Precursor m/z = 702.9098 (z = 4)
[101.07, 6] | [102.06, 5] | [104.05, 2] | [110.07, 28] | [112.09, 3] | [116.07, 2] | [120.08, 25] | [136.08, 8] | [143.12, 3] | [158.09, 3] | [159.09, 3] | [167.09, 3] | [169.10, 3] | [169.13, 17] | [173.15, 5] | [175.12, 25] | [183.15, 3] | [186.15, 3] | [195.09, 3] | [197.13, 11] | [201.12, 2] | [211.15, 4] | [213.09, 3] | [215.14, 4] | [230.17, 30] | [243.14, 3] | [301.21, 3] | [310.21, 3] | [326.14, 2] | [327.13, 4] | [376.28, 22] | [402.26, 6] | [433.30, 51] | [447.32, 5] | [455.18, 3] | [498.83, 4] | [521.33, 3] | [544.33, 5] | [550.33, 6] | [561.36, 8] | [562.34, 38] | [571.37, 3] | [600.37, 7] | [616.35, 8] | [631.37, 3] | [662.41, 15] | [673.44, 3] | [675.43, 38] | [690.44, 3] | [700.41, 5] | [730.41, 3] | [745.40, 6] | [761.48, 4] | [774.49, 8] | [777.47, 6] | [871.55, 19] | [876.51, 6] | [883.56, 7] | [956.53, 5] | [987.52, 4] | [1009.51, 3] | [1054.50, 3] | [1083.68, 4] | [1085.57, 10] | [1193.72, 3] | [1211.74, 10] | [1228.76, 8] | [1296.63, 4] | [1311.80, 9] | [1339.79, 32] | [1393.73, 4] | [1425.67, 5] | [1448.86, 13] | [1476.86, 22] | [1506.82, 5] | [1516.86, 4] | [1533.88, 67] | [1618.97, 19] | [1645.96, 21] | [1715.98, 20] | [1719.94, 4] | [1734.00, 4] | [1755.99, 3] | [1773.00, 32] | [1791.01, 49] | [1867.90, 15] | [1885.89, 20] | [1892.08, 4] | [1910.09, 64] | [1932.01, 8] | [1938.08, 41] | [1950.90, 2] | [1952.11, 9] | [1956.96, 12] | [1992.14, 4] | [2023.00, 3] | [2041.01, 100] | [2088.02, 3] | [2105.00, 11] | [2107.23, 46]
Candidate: [+229.1629]-VRDVIALSQQHGISGFPVLEGK[+229.1629] (very strong)
PTMs: a TMT 6/10/11-plex tag on the N-terminus and a TMT 6/10/11-plex tag on K22
Precursor error: +1.3 ppm
Bonds covered: 16 of 21
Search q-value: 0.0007
Neutral mass: 2807.610 Da
Order not shown by the fragments: V1-D3, V4-A6, I13-S14
Assignments: 101.07 [imm(Q)]; 102.06 [imm(E)]; 110.07 [imm(H)]; 112.09 [imm(R-NH3)]; 120.08 [imm(F)]; 167.09 [int. HG-CO]; 169.13 [int. PV-CO]; 195.09 [int. HG]; 197.13 [int. PV]; 201.12 [int. LS]; 215.14 [int. LE-CO]; 230.17 [intact tag]; 243.14 [int. LE]; 310.21 [int. PVL]; 376.28 [y(1)]; 433.30 [y(2)]; 498.83 [b(7)++]; 544.33 [y(3)-H2O]; 562.34 [y(3)]; 600.37 [b(3)]; 675.43 [y(4)]; 774.49 [y(5)]; 871.55 [y(6)]; 883.56 [b(6)]; 1083.68 [b(8)]; 1193.72 [b(9)-H2O]; 1211.74 [b(9)]; 1311.80 [a(10)]; 1339.79 [b(10)]; 1448.86 [a(11)]; 1476.86 [b(11)]; 1516.86 [b(12)-NH3]; 1533.88 [b(12)]; 1715.98 [b(14)-H2O]; 1734.00 [b(14)]; 1773.00 [b(15)-H2O]; 1791.01 [b(15)]; 1910.09 [a(16)]; 1938.08 [b(16)]

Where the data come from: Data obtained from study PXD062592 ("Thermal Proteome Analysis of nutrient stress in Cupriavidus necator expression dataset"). Organism(s): Cupriavidus necator H16. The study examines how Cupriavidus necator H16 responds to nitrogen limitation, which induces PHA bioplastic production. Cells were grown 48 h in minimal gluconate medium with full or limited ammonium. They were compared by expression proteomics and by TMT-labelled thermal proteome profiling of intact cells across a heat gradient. Recorded for this sample: strain: H16; material: cells. Enzymatic digestion was performed using trypsin. Instrument of acquisition: Q Exactive. Peaks come from MaxQuant's processed lists, in which most multiply charged fragments are given as 1+.